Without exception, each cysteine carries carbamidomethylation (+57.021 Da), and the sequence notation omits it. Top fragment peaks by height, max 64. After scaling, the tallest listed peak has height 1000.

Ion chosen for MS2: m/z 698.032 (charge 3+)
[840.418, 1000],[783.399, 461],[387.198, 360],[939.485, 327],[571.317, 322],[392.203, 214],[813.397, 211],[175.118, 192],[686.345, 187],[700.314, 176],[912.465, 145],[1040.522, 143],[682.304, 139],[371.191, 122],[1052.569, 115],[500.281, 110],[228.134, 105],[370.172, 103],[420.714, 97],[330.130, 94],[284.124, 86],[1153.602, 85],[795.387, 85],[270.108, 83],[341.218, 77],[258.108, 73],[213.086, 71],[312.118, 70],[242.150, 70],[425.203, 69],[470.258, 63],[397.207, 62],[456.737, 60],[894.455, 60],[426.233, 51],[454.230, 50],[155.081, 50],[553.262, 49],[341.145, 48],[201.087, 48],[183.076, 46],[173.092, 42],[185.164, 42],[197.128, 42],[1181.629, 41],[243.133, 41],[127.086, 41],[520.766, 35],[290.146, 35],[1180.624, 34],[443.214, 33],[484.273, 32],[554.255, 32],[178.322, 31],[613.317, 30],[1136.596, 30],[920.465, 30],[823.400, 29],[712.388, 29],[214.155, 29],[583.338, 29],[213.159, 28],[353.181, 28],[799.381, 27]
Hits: {"EAELQEIVQLVGPDALPDR": "very high"}
Modifications: none; Elemental formula: C91H150N24O32; Calculated monoisotopic mass: 2091.0848 Da; Intensity explained: 93%; Bonds covered: 16 of 18; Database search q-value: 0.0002; Species: Methanococcus maripaludis; Neutral mass: 2091.074 Da; Residues the ladder does not order: E1-A2, Q5-E6
Peaks accounted for:
y1	175.12
y2	290.15
y3	387.20
y4	500.28
y5	571.32
y6	686.35
y7	783.40
y7²⁺	392.20
y8	840.42
y8²⁺	420.71
y9	939.49
y10	1052.57
y11	1180.62
b2	201.09
b3	330.13
b4	443.21
b6	700.31
b7	813.40
b8	912.47
b9	1040.52
b10	1153.60
y3-NH3	370.17
y8-NH3	823.40
b2-H2O	183.08
b3-H2O	312.12
b4-H2O	425.20
b5-H2O	553.26
b6-H2O	682.30
b7-H2O	795.39
b8-H2O	894.46
a2	173.09
internal GP-CO	127.09
internal GP	155.08
internal IV-CO	185.16
internal PD	213.09
internal IV	213.16
internal LQ-CO	214.16
internal VQ	228.13
internal LQ	242.15
internal EL	243.13
internal QE	258.11
internal GPD	270.11
internal PDA	284.12
internal GPDA	341.15
internal IVQ	341.22
internal ELQ-H2O	353.18
internal ELQ	371.19
internal PDAL	397.21
internal QEIV	470.26
internal LQEI	484.27
y11 M+1	1181.63

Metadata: Sampled organism(s): Methanococcus maripaludis. The sample: material: Strep-Tactin affinity-purified protein complexes. The digestion used trypsin. Run on Orbitrap Fusion Lumos.